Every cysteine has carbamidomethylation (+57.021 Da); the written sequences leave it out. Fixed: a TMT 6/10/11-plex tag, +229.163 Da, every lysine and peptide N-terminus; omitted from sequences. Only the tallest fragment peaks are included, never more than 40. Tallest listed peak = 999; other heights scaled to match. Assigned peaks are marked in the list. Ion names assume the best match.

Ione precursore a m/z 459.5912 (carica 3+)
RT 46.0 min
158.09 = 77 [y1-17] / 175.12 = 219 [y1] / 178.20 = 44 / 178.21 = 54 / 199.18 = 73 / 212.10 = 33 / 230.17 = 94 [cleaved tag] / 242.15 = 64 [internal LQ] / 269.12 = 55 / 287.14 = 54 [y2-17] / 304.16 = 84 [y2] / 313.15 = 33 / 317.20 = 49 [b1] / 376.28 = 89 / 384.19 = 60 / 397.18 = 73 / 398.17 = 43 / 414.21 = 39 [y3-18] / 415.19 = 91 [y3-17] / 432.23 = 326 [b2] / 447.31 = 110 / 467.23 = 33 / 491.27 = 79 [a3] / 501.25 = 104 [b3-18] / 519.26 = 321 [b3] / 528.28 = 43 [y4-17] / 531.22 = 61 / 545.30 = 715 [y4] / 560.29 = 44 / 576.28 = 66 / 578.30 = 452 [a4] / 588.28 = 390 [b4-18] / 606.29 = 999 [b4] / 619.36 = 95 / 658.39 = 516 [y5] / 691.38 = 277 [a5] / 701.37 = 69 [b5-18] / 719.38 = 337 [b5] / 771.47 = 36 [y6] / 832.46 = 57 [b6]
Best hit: SDSSIILQER (almost certain)
Chemical formula: C55[13C]4H102N15[15N]O21; Precursor mass error: +0.6 ppm; Protein: Microsomal triglyceride transfer protein large subunit (Mttp, O08601); Protein positions: 383-392; Order taken from the database: L7-Q8

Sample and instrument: The sample was sourced from Mus musculus. The sample: run type: fraction series; material: liver; genotype: Hlcs floxed; time: 24 h fasted; tmt mix: eGFP-injected control and iCre-injected Hlcs liver knockout; fraction: 21. Peptides were produced with trypsin as the protease. Peptides were fragmented with HCD and the spectra were recorded on Orbitrap Fusion Lumos.